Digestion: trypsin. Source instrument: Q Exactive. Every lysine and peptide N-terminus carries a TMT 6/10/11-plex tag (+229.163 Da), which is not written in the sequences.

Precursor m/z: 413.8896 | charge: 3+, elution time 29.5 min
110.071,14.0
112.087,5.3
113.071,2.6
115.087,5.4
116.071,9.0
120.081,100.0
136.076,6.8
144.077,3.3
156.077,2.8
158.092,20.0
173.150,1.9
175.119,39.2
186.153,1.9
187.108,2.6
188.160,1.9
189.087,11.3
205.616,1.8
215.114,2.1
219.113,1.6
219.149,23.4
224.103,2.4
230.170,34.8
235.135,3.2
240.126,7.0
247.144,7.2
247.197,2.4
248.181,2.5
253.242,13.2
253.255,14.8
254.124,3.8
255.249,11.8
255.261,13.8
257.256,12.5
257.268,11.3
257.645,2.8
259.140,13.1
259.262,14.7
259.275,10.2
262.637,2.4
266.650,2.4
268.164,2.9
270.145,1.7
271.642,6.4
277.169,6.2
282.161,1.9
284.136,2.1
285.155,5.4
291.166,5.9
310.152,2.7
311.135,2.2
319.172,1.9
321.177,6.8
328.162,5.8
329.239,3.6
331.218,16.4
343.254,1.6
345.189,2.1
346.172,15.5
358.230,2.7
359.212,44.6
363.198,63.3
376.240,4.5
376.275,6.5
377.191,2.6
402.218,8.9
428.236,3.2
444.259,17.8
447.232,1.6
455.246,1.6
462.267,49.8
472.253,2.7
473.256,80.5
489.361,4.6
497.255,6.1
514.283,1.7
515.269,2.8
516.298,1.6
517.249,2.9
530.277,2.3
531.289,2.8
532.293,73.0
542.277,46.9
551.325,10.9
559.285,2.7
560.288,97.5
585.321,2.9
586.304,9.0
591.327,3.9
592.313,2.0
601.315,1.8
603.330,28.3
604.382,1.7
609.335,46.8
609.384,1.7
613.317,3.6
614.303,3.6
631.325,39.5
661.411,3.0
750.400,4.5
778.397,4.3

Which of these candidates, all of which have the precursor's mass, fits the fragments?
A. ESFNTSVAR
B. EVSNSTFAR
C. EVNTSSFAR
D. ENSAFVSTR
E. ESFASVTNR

It's D: ENSAFVSTR. The matched b and y ions number 2 for A, 2 for B, 2 for C, 9 for D and 2 for E.

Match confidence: 99%
Peak labels: 112.087 immonium R-NH3; 120.081 immonium F; 158.092 y1-NH3; 175.119 y1; 187.108 internal VS; 189.087 internal ST; 219.113 internal AF; 219.149 internal FV-CO; 230.170 intact tag; 247.144 internal FV; 259.140 y2-NH3; 331.218 a1; 345.189 y3-H2O; 346.172 y3-NH3; 359.212 b1; 363.198 y3; 444.259 y4-H2O; 455.246 b2-H2O; 462.267 y4; 473.256 b2; 532.293 a3; 542.277 b3-H2O; 560.288 b3; 591.327 y5-H2O; 592.313 y5-NH3; 603.330 a4; 609.335 y5; 613.317 b4-H2O; 614.303 b4-NH3; 631.325 b4; 750.400 a5; 778.397 b5